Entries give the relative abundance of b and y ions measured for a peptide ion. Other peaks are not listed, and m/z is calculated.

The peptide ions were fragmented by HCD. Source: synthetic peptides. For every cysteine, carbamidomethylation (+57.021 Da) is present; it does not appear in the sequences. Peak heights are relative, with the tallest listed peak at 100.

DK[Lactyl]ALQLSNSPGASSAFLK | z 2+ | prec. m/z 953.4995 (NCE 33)
```text
147.113 [79%] y1+
260.197 [23%] y2+
316.150 [70%] b2+
387.187 [100%] b3+
478.302 [14%] y4+
500.271 [14%] b4+
565.334 [11%] y5+
652.366 [12%] y6+
741.414 [12%] b6+
877.478 [45%] y9+
964.510 [13%] y10+
1029.521 [29%] b9+
1165.585 [25%] y12+
1278.669 [16%] y13+
1406.727 [27%] y14+
```

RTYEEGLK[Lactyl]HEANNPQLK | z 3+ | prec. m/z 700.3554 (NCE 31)
```text
147.113 [58%] y1+
211.113 [1%] b3++
260.197 [34%] y2+
388.255 [8%] y3+
421.219 [3%] b3+
425.209 [4%] b7++
457.241 [1%] y8++
485.308 [38%] y4+
525.267 [3%] b8++
525.770 [28%] y9++
550.262 [5%] b4+
593.796 [30%] b9++
599.351 [8%] y5+
625.828 [9%] y10++
658.318 [69%] b10++
679.305 [9%] b5+
693.836 [15%] b11++
710.881 [7%] y12++
713.394 [14%] y6+
736.326 [18%] b6+
750.857 [25%] b12++
784.431 [43%] y7+
807.879 [100%] b13++
849.410 [36%] b7+
856.405 [9%] b14++
913.474 [47%] y8+
920.435 [18%] b15++
976.977 [9%] b16++
1049.526 [72%] b8+
1050.533 [55%] y9+
1186.585 [5%] b9+
1250.649 [1%] y10+
1315.628 [1%] b10+
1614.751 [1%] b13+
```

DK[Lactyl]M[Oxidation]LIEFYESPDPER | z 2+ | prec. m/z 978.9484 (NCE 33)
```text
175.119 [23%] y1+
316.150 [62%] b2+
401.214 [100%] y3+
463.186 [62%] b3+
576.270 [20%] b4+
613.294 [13%] y5+
700.326 [23%] y6+
829.369 [11%] y7+
921.435 [9%] y14++
992.432 [22%] y8+
1139.500 [19%] y9+
1268.543 [33%] y10+
1381.627 [18%] y11+
```

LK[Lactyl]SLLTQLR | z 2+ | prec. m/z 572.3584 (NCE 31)
```text
175.119 [14%] y1+
288.203 [3%] y2+
314.207 [30%] b2+
401.239 [11%] b3+
416.262 [3%] y3+
514.324 [2%] b4+
515.816 [4%] y8++
517.309 [14%] y4+
627.408 [1%] b5+
630.393 [17%] y5+
743.477 [15%] y6+
830.509 [100%] y7+
1030.625 [6%] y8+
```

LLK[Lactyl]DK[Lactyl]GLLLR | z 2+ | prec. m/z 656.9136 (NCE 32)
```text
175.119 [52%] y1+
227.175 [31%] b2+
288.203 [22%] y2+
386.258 [1%] y6++
401.287 [26%] y3+
427.292 [28%] b3+
514.371 [6%] y4+
542.318 [8%] b4+
543.830 [61%] y8++
571.393 [58%] y5+
600.372 [16%] y9++
742.435 [1%] b5+
771.509 [56%] y6+
799.456 [10%] b6+
886.536 [96%] y7+
912.540 [4%] b7+
1025.624 [1%] b8+
1086.652 [100%] y8+
1138.708 [1%] b9+
1199.736 [10%] y9+
```

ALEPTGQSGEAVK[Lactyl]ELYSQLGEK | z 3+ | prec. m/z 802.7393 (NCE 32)
```text
147.113 [48%] y1+
185.128 [100%] b2+
276.155 [3%] y2+
314.171 [62%] b3+
333.177 [44%] y3+
411.224 [2%] b4+
446.261 [53%] y4+
633.832 [25%] y10++
661.352 [66%] y6+
697.352 [25%] b7+
784.384 [18%] b8+
791.902 [7%] b15++
824.415 [88%] y7+
841.405 [5%] b9+
873.433 [9%] b16++
937.499 [50%] y8+
970.448 [23%] b10+
1037.521 [9%] b19++
1041.485 [24%] b11+
1047.023 [14%] y19++
1066.542 [42%] y9+
1140.553 [49%] b12+
1266.658 [52%] y10+
1340.669 [15%] b13+
1365.726 [1%] y11+
1469.712 [3%] b14+
1622.827 [4%] y14+
```

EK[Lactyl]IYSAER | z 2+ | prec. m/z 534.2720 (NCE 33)
```text
175.119 [18%] y1+
304.162 [4%] y2+
330.166 [20%] b2+
369.693 [1%] y6++
375.199 [9%] y3+
443.250 [3%] b3+
462.231 [41%] y4+
469.751 [1%] y7++
625.294 [100%] y5+
738.378 [91%] y6+
938.494 [3%] y7+
```

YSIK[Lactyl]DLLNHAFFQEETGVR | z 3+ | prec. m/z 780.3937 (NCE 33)
```text
175.119 [35%] y1+
251.103 [44%] b2+
331.209 [8%] y3+
364.187 [6%] b3+
432.257 [30%] y4+
561.299 [19%] y5+
660.820 [23%] y11++
690.342 [27%] y6+
717.842 [11%] y12++
774.384 [18%] y13++
792.414 [9%] b6+
818.400 [40%] y7+
830.926 [24%] y14++
888.439 [34%] y15++
889.941 [6%] b14++
905.498 [7%] b7+
965.469 [60%] y8+
988.497 [54%] y16++
1045.039 [21%] y17++
1112.537 [100%] y9+
1183.574 [74%] y10+
1320.633 [33%] y11+
1434.676 [26%] y12+
1547.760 [8%] y13+
```